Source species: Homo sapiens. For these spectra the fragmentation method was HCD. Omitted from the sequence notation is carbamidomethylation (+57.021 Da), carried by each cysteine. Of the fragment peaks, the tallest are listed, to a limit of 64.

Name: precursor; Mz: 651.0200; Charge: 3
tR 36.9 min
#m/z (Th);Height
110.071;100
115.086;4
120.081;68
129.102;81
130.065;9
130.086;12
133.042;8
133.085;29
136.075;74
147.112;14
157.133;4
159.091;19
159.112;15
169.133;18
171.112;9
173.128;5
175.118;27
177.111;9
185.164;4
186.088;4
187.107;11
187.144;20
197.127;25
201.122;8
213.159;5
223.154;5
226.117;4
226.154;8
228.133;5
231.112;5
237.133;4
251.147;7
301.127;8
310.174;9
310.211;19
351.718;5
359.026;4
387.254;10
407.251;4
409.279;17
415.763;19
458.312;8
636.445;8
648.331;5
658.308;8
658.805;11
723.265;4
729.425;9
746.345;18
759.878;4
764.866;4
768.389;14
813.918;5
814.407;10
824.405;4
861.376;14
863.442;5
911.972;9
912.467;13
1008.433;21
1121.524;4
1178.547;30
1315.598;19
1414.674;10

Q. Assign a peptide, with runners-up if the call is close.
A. KPVIVVHGLFDSSYSFR (99%)

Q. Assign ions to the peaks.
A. imm. H (110.071) | imm. Y (136.075) | imm. F (120.081) | y10 (1178.547) | y1 (175.118) | internal PV (197.127) | y8 (1008.433) | b6-17^2 (310.211) | b8^2 (415.763) | y11 (1315.598) | internal PV-28 (169.133) | y6 (746.345) | internal PVIV (409.279) | y7 (861.376) | y16^2 isotope (912.467) | y11^2 isotope (658.805) | y12 (1414.674) | b7^2 (387.254) | y16^2 (911.972) | internal GL (171.112) | b2 (226.154) | y11^2 (658.308) | b6 (636.445) | y14^2 (813.918) | y15^2 (863.442) | internal VI (213.159) | b8-17^2 (407.251) | internal VI-28 (185.164) | internal VH (237.133) | y9 (1121.524)